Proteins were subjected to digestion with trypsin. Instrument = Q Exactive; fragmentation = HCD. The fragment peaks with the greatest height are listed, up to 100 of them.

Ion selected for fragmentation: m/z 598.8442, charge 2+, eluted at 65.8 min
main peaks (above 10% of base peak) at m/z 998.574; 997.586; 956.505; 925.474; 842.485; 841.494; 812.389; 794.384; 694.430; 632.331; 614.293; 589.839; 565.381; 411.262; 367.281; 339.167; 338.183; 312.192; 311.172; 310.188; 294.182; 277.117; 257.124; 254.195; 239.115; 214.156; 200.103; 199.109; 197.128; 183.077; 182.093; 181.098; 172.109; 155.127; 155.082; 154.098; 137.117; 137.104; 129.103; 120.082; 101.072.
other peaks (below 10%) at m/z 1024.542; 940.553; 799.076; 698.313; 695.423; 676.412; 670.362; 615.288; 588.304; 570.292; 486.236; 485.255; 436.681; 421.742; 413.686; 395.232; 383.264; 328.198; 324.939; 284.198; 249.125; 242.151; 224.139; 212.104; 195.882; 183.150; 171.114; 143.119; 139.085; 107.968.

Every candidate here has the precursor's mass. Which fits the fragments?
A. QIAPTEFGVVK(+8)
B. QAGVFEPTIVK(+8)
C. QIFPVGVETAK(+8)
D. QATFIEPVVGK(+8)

It is B, QAGVFEPTIVK(+8). b and y ion matches: 3 for A, 10 for B, 2 for C and 3 for D.

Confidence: 0.99
Identified fragments:
101.07,a1
120.08,immonium F
137.12,y1-H2O
155.13,y1
171.11,internal PT-CO
172.11,a2
181.10,internal PT-H2O
182.09,b2-H2O
183.08,b2-NH3
199.11,internal PT
200.10,b2
239.12,b3-H2O
249.13,internal FE-CO
254.20,y2
257.12,b3
277.12,internal FE
294.18,internal PTI-H2O
312.19,internal PTI
338.18,b4-H2O
339.17,b4-NH3
367.28,y3
411.26,internal PTIV
485.26,b5-H2O
486.24,b5-NH3
565.38,y5
589.84,prec-H2O++
614.29,b6-H2O
615.29,b6-NH3
676.41,y6-H2O
694.43,y6
812.39,b8-H2O
841.49,y7
925.47,b9-H2O
940.55,y8
997.59,y9
1024.54,b10-H2O